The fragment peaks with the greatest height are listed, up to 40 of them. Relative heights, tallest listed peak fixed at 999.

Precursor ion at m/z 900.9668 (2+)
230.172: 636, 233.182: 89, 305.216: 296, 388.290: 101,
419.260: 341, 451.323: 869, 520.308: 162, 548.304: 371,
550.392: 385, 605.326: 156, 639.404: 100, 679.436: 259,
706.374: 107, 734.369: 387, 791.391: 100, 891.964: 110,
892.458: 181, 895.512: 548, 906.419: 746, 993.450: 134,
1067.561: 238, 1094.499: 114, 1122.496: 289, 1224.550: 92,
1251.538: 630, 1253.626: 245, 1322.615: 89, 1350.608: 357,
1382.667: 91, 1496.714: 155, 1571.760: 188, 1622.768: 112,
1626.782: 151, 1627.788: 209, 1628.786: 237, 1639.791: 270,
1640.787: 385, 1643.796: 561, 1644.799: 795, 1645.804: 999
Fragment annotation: y1 +K(tmtpro) at 451.323, y2 +V at 550.392, y3 +E at 679.436, y5 +SE at 895.512, y7 +GD at 1067.561, y9 +GE at 1253.626, y10 +E at 1382.667, b1 +(tmtpro)-N at 419.260, b2 +E at 548.304, b3 +G at 605.326, b4 +E at 734.369, b5 +G at 791.391, b6 +D at 906.419, b7 +S at 993.450, b8 +E at 1122.496, b9 +E at 1251.538, b10 +V at 1350.608, a2 at 520.308, a4 at 706.374, a8 at 1094.499, a10 at 1322.615, precursor-H2O++ at 891.964, precursor-NH3++ at 892.458, whole tag at 305.216
Best candidate: (tmtpro)-NEGEGDSEEVK(tmtpro)
Certainty: 99%
Mods: a TMTpro tag on the N-terminus and a TMTpro tag on K11
Molecular formula: C62[13C]14H123N15[15N]4O30
Monoisotopic mass: 1799.9034 Da
Precursor error: +8.7 ppm
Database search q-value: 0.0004
Protein's organism: Mus musculus
Observed mass: 1799.919 Da
Residues whose order the peaks leave open: none

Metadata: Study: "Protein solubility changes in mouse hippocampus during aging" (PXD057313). Sample organism: Mus musculus. Sample details: run type: fraction series; material: hippocampus; fraction: 7. Proteins were digested with trypsin. Mass spectrometer: Orbitrap Exploris 480. Fragmentation method: HCD.